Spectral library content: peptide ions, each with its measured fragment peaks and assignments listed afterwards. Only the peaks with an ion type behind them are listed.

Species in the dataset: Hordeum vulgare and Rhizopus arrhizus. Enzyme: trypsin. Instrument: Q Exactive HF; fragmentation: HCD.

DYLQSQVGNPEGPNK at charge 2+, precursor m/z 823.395
136.075	24	immonium Y
251.103	100	a2
279.097	96	b2
392.183	35	b3
415.228	58	y4
641.323	80	y6
812.383	87	y8
911.458	52	y9
1126.536	61	y11
Est. probability: 99%

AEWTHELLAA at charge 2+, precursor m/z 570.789
84.045	8	immonium E-H2O
86.097	100	immonium L/I
90.055	14	y1
102.055	15	immonium E
110.072	10	immonium H
157.134	7	LA-CO internal
159.091	11	immonium W
161.092	38	y2
173.092	21	a2
185.129	10	LA internal
201.086	6	b2
274.175	6	y3
726.317	6	a6
754.312	26	b6
867.399	32	b7
Est. probability: 99%